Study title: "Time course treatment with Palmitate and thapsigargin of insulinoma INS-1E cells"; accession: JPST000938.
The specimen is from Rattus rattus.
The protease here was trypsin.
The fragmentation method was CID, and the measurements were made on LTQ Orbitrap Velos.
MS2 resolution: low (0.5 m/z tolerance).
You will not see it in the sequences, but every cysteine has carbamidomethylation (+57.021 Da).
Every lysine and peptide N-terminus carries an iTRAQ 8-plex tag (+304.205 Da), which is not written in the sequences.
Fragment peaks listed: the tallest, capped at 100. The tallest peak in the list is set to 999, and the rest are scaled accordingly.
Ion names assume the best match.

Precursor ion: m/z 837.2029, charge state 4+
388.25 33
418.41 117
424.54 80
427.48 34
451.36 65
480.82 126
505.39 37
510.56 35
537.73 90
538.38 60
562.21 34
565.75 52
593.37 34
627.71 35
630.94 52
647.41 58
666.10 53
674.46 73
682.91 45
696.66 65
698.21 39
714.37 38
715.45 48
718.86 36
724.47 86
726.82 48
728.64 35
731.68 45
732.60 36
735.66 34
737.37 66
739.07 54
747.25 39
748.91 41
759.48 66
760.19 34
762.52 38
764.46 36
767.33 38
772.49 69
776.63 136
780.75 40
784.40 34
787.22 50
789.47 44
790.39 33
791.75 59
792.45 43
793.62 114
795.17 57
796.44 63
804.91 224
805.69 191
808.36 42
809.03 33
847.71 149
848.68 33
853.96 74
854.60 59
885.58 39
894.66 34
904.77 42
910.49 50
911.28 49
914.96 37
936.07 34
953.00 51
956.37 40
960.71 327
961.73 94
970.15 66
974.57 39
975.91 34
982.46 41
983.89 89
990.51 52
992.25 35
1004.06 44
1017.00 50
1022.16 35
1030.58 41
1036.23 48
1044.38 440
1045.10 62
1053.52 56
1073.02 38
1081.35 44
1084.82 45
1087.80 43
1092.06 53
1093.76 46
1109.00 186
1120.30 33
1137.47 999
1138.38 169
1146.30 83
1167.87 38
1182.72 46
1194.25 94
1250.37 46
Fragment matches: y(19)++ at 1044.38, y(20)++ +E at 1109.00, y(21)++ +G at 1137.47, b(1) +L at 418.41, b(2) +S at 505.39, b(5) +TGI at 776.63, b(6) +A at 847.71, b(7) +L at 960.71, b(7)++ at 480.82, b(8)++ +I at 537.73, b(6) isotope at 848.68, b(7) isotope at 961.73
Match: LSTGIALIGEPAVIFLDEPSTGM[Oxidation]DPVARR (0.90)
Modifications: oxidation on M23; Precursor mass error: -3.9 ppm; Explained intensity: 37%; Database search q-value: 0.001; Protein match: Phospholipid-transporting ATPase ABCA3 (Abca3, A0A0G2K1Q8); Position in protein: 1523-1551; Neutral mass: 3344.782 Da; Stretches of unproven order: T3-I5, P11-R29